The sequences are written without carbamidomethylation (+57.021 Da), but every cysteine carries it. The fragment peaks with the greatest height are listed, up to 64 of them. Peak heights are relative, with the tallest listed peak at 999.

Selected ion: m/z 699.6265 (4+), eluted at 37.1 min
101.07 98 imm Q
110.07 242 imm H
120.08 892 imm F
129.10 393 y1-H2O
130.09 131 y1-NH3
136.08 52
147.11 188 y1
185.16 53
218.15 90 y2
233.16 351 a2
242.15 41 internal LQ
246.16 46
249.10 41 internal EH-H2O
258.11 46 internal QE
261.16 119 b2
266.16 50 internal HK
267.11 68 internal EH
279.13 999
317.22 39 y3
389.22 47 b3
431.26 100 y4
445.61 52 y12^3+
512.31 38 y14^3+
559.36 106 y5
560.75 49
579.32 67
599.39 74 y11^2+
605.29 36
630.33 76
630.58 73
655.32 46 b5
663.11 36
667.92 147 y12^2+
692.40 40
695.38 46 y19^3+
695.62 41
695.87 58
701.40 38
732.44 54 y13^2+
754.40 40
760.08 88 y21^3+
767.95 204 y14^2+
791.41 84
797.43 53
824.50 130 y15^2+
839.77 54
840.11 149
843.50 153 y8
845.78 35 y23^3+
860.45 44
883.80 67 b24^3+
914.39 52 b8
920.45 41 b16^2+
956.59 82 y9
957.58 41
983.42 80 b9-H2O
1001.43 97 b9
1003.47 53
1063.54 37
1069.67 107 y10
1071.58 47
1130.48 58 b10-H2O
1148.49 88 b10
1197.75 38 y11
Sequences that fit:
1) FLQEHGSDSFLAEHKLLGNIKNVAK, 0.99
Modified residues: none; Backbone bonds with an ion: 20 of 24; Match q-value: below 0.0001; Protein: Peptidyl-prolyl cis-trans isomerase FKBP3 (FKBP3, Q00688); Neutral mass: 2794.477 Da; Order not shown by the fragments: F1-L2, S7-D8, G18-I20

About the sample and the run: Species of origin: Homo sapiens. The study examines PRMT5, a symmetric arginine dimethyltransferase, and its interacting nuclear and mitochondrial proteins in human cells, and evaluates arginine methylation of these partners. Sample details: treatment: untreated. Digest: trypsin. Acquired on Orbitrap Exploris 240 with HCD.